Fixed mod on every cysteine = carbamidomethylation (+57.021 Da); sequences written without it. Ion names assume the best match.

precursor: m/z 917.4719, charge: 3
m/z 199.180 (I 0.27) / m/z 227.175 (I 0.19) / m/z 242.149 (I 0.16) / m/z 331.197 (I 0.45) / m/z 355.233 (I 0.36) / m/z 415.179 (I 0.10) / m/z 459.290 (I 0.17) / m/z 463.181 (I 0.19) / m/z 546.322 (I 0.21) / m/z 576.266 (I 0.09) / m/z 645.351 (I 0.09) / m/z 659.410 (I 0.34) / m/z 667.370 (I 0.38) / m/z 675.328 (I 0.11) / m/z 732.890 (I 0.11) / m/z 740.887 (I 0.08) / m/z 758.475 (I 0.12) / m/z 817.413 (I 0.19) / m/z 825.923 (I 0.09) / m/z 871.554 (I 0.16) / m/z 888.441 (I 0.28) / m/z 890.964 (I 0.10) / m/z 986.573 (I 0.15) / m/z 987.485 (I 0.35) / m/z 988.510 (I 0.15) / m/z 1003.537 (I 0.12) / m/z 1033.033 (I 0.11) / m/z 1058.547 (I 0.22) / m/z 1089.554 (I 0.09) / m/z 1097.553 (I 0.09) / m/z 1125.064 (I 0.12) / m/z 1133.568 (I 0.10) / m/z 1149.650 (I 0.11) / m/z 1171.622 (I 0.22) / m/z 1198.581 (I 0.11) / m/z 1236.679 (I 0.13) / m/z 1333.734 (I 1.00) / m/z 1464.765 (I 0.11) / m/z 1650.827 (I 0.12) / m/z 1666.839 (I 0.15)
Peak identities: y3 +PSK (331.197), y4 +K (459.290), y5 +S (546.322), y6 +L (659.410), y7 +V (758.475), y8 +L (871.554), y9 +D (986.573), y10 +Y (1149.650), y11 +S (1236.679), y12 +P (1333.734), y12^2+ (667.370), y13 +M (1464.765), y13^2+ (732.890), y15 +GE (1650.827), y15^2+ (825.923), y20^2+ (1089.554), y21^2+ +A (1125.064), y22^2+ +M[Oxidation] (1198.581), b2 +IL (227.175), b3 +Q (355.233), b9 (987.485), y15-17^2+ (817.413), a2 (199.180), int. LQ (242.149), int. EGID (415.179), int. PSYD (463.181), int. PSYDL (576.266)
Hits:
#1 ILQM[Oxidation]AEGIDIGEMPSYDLVLSKPSK | 0.99
Modifications: oxidation on M4
Molecular formula: C121H200N28O40S2
From protein: NF-kappa-B-repressing factor (NKRF, O15226)
Organism: Homo sapiens
Measured neutral mass: 2749.394 Da
Residues whose order the peaks leave open: E6-D9, G11-E12, P23-K25
Another precursor seems to contribute: FLSESVLAVAGDEEVIR [z=2] - y5 (645.351), y8 (888.441), y10 (1058.547), y11 (1171.622)

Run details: Sample source (organism): Homo sapiens. Conditions of this sample: method: label-free. Proteolytic enzyme: trypsin. Fragmentation = HCD.